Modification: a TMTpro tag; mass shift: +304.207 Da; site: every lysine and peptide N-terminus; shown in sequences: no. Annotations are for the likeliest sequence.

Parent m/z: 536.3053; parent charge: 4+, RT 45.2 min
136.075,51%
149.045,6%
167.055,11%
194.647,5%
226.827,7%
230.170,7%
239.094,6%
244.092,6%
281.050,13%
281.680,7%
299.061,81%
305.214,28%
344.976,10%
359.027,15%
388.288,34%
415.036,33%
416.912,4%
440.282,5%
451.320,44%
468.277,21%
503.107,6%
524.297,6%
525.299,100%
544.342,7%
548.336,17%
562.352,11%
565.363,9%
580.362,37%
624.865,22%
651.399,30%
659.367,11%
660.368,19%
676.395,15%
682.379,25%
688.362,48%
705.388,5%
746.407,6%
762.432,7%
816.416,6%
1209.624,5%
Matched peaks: y(1) +K at 451.320; y(2) +E at 580.362; y(3) +A at 651.399; b(1) +Y at 468.277; b(2) +G at 525.299; b(3) +Y at 688.362; b(4) +Q at 816.416; b(5)^2 +K at 624.865; b(6)^2 +D at 682.379; b(7)^2 +Q at 746.407; y(2)-H2O at 562.352; y(2)-H2O^2 at 281.680; y(4)-NH3 at 762.432; a(1) at 440.282; a(3) at 660.368; DQ internal at 244.092; KD internal at 548.336; QKD internal at 676.395; Y immonium at 136.075; whole tag at 305.214
Top hit: YGYQKDQAEK
How sure: 99%
Mods: only the fixed ones; Calculated mass: 2141.1939 Da; Precursor mass error: -0.8 ppm; Explained intensity: 64%; Cleavages seen: 9 of 9; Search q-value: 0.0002; Order not shown by the fragments: none

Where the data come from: Digest: trypsin. Which instrument? Orbitrap Fusion Lumos.